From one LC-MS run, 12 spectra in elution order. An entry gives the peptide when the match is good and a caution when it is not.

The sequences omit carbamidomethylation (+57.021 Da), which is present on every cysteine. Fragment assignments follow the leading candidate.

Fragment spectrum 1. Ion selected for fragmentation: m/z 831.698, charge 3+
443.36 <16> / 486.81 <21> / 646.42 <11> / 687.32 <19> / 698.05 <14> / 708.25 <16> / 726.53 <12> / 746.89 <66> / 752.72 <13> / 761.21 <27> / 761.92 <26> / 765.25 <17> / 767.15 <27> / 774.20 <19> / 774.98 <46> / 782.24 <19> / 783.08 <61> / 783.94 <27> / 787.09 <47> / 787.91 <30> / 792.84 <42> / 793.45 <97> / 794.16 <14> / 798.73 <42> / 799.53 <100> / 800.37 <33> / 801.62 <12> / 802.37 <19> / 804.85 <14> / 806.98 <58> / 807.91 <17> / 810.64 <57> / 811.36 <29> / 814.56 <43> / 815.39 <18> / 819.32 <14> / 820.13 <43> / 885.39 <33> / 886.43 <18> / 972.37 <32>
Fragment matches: 687.32 [y6] | 885.39 [y8] | 443.36 [y8++] | 972.37 [y9] | 486.81 [y9++] | 761.21 [b15++] | 804.85 [b16++ or b17-H3PO4++] | 799.53 [p-H3PO4+++] | 886.43 [y8 13C]
First choice: PAAQSEEETATS(ph)PAASPTPQSAER (0.30) / PAAQS(ph)EEETATSPAASPTPQSAER (0.20) / PAAQSEEETAT(ph)SPAASPTPQSAER (0.05)
The fragments leave the site open.

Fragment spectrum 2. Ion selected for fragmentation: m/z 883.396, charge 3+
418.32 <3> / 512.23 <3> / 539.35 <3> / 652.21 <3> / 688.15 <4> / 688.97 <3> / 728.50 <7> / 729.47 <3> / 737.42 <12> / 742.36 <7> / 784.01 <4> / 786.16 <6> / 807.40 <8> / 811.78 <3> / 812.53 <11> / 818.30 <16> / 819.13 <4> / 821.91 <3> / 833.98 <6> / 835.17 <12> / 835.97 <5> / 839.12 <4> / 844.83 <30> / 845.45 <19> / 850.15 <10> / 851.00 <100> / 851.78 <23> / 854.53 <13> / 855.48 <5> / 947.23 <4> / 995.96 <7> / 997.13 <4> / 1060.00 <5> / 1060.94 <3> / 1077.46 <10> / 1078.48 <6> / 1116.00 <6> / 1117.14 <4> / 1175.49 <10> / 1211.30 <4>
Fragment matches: 418.32 [y4] | 742.36 [y7] | 1077.46 [y10] | 995.96 [y18++] | 1060.00 [y19++] | 845.45 [y23+++] | 812.53 [b8] | 1175.49 [b11] | 652.21 [b12++] | 512.23 [b5-H2O] | 835.17 [b15++ or y15++] | 851.00 [p-H3PO4+++] | 1078.48 [y10 13C]
First choice: DIATEKPGS(ph)PVKST(ph)PAS(ph)PVQSPSK (0.50) / DIATEKPGS(ph)PVKS(ph)TPAS(ph)PVQSPSK (0.25) / DIATEKPGS(ph)PVKS(ph)T(ph)PASPVQSPSK (0.10)
The fragments leave the site open.
Taxon: Mus musculus

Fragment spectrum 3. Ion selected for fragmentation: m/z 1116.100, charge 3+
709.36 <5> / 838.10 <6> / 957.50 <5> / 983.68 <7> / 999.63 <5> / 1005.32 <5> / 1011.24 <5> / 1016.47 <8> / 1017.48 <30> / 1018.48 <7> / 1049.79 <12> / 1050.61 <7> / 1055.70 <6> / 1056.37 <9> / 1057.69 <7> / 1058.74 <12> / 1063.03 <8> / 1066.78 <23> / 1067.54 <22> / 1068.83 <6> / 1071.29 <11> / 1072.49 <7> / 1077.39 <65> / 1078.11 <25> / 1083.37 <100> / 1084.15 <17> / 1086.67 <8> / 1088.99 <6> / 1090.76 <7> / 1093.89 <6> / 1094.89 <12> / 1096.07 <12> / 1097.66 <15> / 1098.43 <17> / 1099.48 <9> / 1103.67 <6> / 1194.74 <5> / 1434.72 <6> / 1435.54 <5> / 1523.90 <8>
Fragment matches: 709.36 [y12++] | 838.10 [y15++] | 1523.90 [y27++] | 957.50 [b9] | 1093.89 [b20++] | 1017.48 [y28-H3PO4+++] | 1049.79 [y28+++ or y29-H3PO4+++] | 1083.37 [p-H3PO4+++]
First choice: TPTPLM(ox)ANDS(ph)TETSEAGEEEEDHEGDSENK selected as M+1 (0.15) / TPTPLM(ox)ANDSTETS(ph)EAGEEEEDHEGDSENK selected as M+1 (0.15) / TPTPLM(ox)ANDST(ph)ETSEAGEEEEDHEGDSENK selected as M+1 (0.05) / T(ph)PTPLM(ox)ANDSTETSEAGEEEEDHEGDSENK selected as M+1 (0.05)
The fragments leave the site open.

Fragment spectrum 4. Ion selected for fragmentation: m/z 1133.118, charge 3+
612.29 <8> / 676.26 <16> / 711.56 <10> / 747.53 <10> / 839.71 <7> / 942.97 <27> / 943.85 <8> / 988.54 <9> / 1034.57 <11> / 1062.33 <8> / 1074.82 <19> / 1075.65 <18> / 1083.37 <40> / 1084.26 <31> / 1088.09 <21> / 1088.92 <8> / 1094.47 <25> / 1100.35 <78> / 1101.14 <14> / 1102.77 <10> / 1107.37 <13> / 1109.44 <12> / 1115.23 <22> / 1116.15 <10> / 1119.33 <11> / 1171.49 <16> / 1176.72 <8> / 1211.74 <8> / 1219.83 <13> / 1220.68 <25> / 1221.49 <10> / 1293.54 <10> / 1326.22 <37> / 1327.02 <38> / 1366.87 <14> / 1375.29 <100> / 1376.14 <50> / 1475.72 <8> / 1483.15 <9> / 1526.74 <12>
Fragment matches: 676.26 [y6] | 747.53 [y7] | 1107.37 [y10] | 1293.54 [y12] | 711.56 [y13++] | 839.71 [y16++] | 1119.33 [y20++] | 1176.72 [y21++] | 1219.83 [y22++] | 1327.02 [y24++] | 1375.29 [y25++] | 1483.15 [y27++] | 1526.74 [y28++] | 1088.09 [b21++] | 1475.72 [y14-NH3] | 988.54 [b19++ or y19-H3PO4++] | 1100.35 [p-H3PO4+++]
First choice: EGASSSEPNVSDYNS(ph)DNAAKADEACAPDTESK selected as M+1 (0.40) / EGASSSEPNVSDY(ph)NSDNAAKADEACAPDTESK selected as M+1 (0.30) / EGASSSEPNVS(ph)DYNSDNAAKADEACAPDTESK selected as M+1 (0.25)
The fragments leave the site open.
Taxon: Mus musculus

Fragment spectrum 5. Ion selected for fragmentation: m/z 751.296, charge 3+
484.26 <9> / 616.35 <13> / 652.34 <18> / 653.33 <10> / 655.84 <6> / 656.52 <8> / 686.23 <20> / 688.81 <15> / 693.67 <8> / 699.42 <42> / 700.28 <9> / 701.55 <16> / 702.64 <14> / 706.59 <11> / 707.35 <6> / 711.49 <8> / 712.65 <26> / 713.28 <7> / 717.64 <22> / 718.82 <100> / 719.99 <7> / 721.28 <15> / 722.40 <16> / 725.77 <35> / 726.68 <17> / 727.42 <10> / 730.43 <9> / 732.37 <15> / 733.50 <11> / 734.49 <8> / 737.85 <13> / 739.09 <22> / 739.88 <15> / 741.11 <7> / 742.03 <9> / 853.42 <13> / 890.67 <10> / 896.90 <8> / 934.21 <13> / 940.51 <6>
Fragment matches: 896.90 [y15++] | 940.51 [y16++] | 688.81 [y18+++] | 616.35 [y10++ or a7] | 699.42 [y12-H3PO4++ or y11++] | 853.42 [y14++ or y7-NH3] | 718.82 [p-H3PO4+++]
First choice: MGPSSSPIPS(ph)PS(ph)PS(ph)PTDSKR (0.20) / MGPSSS(ph)PIPSPS(ph)PS(ph)PTDSKR (0.10) / MGPSSSPIPS(ph)PS(ph)PSPTDS(ph)KR (0.05)
The fragments leave the site open.

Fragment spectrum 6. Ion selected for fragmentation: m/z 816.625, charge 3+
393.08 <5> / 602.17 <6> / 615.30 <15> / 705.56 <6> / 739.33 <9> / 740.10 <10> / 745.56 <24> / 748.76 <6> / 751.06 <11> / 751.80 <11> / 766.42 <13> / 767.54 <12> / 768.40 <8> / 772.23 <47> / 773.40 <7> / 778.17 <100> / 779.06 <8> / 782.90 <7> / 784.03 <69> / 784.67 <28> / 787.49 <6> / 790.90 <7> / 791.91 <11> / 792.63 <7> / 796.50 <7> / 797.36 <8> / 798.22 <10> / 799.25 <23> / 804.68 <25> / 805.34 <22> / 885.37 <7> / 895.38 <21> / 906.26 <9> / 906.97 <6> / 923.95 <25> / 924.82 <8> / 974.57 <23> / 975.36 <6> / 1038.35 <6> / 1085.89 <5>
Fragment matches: 393.08 [y3] | 615.30 [y10++] | 895.38 [y14++] | 923.95 [y15++] | 974.57 [y16++] | 602.17 [b5] | 1085.89 [b18++] | 739.33 [b7-NH3] | 751.06 [b13-H3PO4++] | 790.90 [b13-H2O++] | 784.03 [p-H3PO4+++]
First choice: EENQTGPT(ph)TT(ph)PS(ph)DTQDLDMK (0.20) / EENQTGPTT(ph)T(ph)PS(ph)DTQDLDMK (0.15) / EENQTGPT(ph)TT(ph)PSDT(ph)QDLDMK (0.15) / EENQTGPTT(ph)T(ph)PSDT(ph)QDLDMK (0.10)
The fragments leave the site open.

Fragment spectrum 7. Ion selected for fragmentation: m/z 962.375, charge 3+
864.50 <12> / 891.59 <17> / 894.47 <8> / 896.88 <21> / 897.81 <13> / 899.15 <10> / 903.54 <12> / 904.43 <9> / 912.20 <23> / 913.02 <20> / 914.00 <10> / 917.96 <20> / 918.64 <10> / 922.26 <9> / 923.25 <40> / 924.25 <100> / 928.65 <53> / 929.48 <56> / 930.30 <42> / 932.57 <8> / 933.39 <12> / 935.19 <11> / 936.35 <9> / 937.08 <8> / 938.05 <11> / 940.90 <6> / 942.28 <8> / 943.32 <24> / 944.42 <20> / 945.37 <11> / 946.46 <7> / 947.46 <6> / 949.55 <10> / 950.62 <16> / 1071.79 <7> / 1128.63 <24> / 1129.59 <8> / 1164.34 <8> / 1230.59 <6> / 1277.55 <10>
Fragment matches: -
First choice: not identified

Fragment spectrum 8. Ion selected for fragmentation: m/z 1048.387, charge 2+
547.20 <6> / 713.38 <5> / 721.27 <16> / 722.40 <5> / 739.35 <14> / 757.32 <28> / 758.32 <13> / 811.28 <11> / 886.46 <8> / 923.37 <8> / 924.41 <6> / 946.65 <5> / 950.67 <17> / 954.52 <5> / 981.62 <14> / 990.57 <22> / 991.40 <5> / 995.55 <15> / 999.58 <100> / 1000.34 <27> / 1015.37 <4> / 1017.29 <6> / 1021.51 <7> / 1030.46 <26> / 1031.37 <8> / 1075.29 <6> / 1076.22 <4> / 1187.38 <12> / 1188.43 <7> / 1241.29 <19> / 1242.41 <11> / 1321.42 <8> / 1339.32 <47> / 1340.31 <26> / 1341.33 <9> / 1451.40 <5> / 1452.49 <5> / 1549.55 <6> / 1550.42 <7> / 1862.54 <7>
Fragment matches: 811.28 [y7] | 1075.29 [y9] | 1339.32 [y11] | 1452.49 [y12] | 954.52 [y17++] | 757.32 [b8] | 1021.51 [b10] | 1862.54 [b17] | 713.38 [y7-H3PO4] | 1241.29 [y11-H3PO4] | 1321.42 [y11-H2O] | 739.35 [b8-H2O] | 923.37 [b10-H3PO4] | 1187.38 [b12-H3PO4] | 1451.40 [b14-H3PO4] | 999.58 [p-H3PO4++] | 758.32 [b8 13C] | 924.41 [b10-H3PO4 13C] | 1076.22 [y9 13C] | 1188.43 [b12-H3PO4 13C] | 1340.31 [y11 13C]
First choice: MGPSSSPIPS(ph)PS(ph)PS(ph)PTDSK (0.75) / MGPSSSPIPS(ph)PS(ph)PSPTDS(ph)K (0.10) / MGPSSSPIPS(ph)PS(ph)PSPT(ph)DSK (0.05)
The fragments leave the site open.
Taxon: Mus musculus

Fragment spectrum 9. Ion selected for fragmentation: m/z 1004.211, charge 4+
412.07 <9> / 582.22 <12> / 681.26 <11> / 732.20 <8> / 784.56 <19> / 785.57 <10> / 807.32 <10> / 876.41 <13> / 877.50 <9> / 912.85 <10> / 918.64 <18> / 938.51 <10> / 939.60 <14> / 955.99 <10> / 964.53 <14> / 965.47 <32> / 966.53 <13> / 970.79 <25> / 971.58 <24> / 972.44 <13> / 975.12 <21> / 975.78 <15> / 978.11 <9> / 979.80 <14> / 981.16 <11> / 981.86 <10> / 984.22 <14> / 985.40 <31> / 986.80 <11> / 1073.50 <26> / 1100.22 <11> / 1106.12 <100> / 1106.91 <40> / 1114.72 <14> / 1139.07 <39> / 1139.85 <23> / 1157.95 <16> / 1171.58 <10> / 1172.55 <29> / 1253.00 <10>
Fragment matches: 985.40 [y18++] | 1106.12 [y32+++] | 1172.55 [y34+++] | 412.07 [b4-NH3] | 582.22 [b6-NH3] | 681.26 [b7-NH3] | 979.80 [p-H3PO4++++]
First choice: QENGAVVPLQAGDGEEGPAPQPHS(ph)PPSTKT(ph)PPAN(deam)GAPPR (0.30) / QENGAVVPLQAGDGEEGPAPQPHS(ph)PPSTKT(ph)PPANGAPPR selected as M+1 (0.25) / QENGAVVPLQAGDGEEGPAPQPHS(ph)PPS(ph)TKTPPANGAPPR selected as M+1 (0.10) / QEN(deam)GAVVPLQAGDGEEGPAPQPHS(ph)PPSTKT(ph)PPANGAPPR (0.05)

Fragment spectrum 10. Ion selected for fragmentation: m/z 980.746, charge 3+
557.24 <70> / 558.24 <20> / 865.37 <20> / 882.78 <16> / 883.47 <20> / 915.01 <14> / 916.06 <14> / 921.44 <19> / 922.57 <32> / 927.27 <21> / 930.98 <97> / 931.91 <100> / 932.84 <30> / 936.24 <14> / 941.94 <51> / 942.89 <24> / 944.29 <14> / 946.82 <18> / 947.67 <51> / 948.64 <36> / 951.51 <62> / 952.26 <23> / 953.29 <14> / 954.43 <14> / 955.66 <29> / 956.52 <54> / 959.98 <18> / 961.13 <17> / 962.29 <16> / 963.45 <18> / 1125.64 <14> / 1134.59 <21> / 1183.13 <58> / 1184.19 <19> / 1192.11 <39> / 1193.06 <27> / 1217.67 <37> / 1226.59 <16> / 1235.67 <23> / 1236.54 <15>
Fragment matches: 557.24 [y5] | 1192.11 [b20++] | 1235.67 [b21++] | 1125.64 [y10-H3PO4] | 921.44 [b8-H2O] | 1183.13 [b20-H2O++] | 1226.59 [b21-H2O++] | 936.24 [y16++ or y24-H2O+++] | 947.67 [p-H3PO4+++] | 558.24 [y5 13C]
First choice: DHFPIEEAEEEDTSSQEES(ph)ISPTPR selected as M+1 (0.35) / DHFPIEEAEEEDTSS(ph)QEESISPTPR selected as M+1 (0.10) / DHFPIEEAEEEDTS(ph)SQEESISPTPR selected as M+1 (0.05)
The fragments leave the site open.

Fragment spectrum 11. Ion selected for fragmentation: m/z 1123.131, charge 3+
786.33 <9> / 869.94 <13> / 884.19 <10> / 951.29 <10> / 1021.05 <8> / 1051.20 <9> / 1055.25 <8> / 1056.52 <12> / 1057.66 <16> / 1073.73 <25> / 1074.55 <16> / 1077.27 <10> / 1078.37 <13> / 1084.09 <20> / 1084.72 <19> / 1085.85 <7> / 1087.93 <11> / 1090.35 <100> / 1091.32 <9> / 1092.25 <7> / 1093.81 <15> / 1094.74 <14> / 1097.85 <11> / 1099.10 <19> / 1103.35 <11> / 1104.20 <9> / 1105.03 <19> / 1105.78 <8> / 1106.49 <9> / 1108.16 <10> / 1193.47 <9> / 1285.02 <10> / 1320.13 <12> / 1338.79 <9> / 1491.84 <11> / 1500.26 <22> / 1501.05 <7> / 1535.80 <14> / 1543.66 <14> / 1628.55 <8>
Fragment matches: 884.19 [y7] | 869.94 [y15++] | 951.29 [y16++] | 1073.73 [y18++] | 1338.79 [y23++] | 1500.26 [y26++] | 1535.80 [y27++] | 1628.55 [b15] | 1077.27 [b20++] | 1320.13 [b24++] | 1543.66 [b28-H2O++] | 1193.47 [a12 or b23-H3PO4++] | 1090.35 [p-H3PO4+++]
First choice: AQPAPPELNSESEDYS(ph)PSSSETVRSPNS(ph)PF selected as M+1 (0.35) / AQPAPPELNSESEDYS(ph)PSSSETVRS(ph)PNSPF selected as M+1 (0.25)
The fragments leave the site open.

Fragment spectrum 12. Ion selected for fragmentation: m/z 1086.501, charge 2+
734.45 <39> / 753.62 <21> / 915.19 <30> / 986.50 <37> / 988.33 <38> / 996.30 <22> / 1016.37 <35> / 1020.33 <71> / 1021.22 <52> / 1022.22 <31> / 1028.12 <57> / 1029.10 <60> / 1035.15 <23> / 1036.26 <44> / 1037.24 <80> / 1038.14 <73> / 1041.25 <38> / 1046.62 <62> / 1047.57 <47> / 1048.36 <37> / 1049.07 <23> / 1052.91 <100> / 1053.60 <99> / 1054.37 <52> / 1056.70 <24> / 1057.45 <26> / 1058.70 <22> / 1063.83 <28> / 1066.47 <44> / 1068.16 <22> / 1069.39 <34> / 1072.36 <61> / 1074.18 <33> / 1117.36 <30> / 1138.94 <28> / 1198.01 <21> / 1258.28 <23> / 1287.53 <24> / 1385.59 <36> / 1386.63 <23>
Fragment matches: 734.45 [y6] | 1046.62 [y9] | 1029.10 [y19++] | 1287.53 [y12-NH3] | 1037.24 [p-H3PO4++] | 1047.57 [y9 13C]
First choice: NMANLS(ph)GVNGSPQSALDFIR selected as M+1 (0.15) / NMANLS(ph)GVN(deam)GSPQSALDFIR (0.15) / NMANLSGVNGS(ph)PQSALDFIR selected as M+1 (0.05)

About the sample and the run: The analysed material came from Mus musculus. The digestion used trypsin. Instrument used: LTQ Orbitrap Elite. Fragmentation used: CID. Fragment m/z values are accurate only to about 0.5.